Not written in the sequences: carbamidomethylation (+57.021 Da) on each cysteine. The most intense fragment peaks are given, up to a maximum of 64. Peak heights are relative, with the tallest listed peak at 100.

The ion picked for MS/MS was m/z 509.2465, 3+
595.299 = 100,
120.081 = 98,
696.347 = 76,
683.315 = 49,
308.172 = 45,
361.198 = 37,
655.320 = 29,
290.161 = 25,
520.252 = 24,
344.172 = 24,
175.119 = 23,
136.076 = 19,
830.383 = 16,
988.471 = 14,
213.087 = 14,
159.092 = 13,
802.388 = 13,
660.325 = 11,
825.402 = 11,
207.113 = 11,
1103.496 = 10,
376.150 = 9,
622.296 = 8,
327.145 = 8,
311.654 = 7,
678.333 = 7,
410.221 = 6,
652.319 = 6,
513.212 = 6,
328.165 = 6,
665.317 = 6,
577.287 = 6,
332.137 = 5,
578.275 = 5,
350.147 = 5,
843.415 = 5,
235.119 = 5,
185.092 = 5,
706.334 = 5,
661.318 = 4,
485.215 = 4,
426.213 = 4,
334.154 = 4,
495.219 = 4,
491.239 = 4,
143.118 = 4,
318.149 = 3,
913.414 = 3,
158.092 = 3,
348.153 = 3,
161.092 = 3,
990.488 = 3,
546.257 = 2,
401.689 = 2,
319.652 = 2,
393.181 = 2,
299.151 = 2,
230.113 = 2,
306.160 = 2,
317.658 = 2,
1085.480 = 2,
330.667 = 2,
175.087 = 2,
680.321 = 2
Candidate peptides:
1. GLHPDYFTSFWR	99%
Theoretical neutral mass: 1524.7150 Da
Error: +1.7 ppm
Intensity explained: 85%
Bonds covered: 7 of 11
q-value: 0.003
Protein: Sestrin-2 (SESN2, P58004)
Measured neutral mass: 1524.718 Da
Fragment assignments: 175.119: y1 +R; 361.198: y2 +W; 595.299: y4 +SF; 696.347: y5 +T; 843.415: y6 +F; 308.172: b3 +GLH; 520.252: b5 +PD; 683.315: b6 +Y; 830.383: b7 +F; 158.092: y1-17; 344.172: y2-17; 491.239: y3-17; 577.287: y4-18; 578.275: y4-17; 678.333: y5-18; 825.402: y6-18; 988.471: y7-18; 1103.496: y8-18; 290.161: b3-18; 913.414: b8-18; 143.118: a2; 655.320: a6; 802.388: a7; 185.092: PD-28 internal; 213.087: PD internal; 235.119: HP internal; 306.160: FW-28 internal; 334.154: FW internal; 350.147: HPD internal; 376.150: PDY internal; 513.212: HPDY internal; 120.081: Imm-F; 136.076: Imm-Y; 159.092: Imm-W

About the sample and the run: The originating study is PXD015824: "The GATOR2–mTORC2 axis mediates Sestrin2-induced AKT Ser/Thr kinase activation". The sample was taken from Homo sapiens. Conditions of this sample: strain: HepG2; material: cell lysate; extract: anti-Flag pull-down; time: 24 h after adenovirus. The protease used was trypsin. How were the spectra acquired? On Orbitrap Fusion, using HCD.